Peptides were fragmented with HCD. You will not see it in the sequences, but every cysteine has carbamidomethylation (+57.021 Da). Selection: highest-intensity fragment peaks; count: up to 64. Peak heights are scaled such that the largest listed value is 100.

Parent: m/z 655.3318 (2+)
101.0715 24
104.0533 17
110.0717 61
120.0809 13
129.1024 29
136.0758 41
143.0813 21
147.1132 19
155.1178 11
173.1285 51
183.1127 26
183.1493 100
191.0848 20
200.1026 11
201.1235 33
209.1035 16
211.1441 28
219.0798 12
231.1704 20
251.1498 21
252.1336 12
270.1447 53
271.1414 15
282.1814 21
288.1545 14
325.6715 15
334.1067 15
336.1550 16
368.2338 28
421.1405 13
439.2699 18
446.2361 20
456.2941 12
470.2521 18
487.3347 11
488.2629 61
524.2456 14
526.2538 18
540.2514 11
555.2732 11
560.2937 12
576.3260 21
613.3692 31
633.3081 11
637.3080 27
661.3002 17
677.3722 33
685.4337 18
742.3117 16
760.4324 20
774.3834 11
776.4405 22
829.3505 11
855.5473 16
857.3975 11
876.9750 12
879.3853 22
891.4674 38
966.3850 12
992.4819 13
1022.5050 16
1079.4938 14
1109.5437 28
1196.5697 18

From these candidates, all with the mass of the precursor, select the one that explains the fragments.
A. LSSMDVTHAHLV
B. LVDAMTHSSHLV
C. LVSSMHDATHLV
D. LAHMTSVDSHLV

Choose A, LSSMDVTHAHLV. Number of matched b and y ions: 16 for A, 5 for B, 5 for C and 5 for D.

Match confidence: near certain
Fragment assignments: 110.07 is Imm-H, 270.14 is b3-18, 173.13 is a2, 891.47 is y8, 677.37 is y6, 201.12 is b2, 368.23 is y3, 1109.54 is y10, 183.11 is b2-18, 776.44 is y7, 576.33 is y5, 446.24 is y8^2+, 231.17 is y2, 439.27 is y4, 1196.57 is y11, 104.05 is Imm-M, 1022.51 is y9, 334.11 is internal-SMD, 1079.49 is b10, 288.15 is b3, 421.14 is internal-SSMD, 555.27 is y10^2+, 540.25 is b10^2+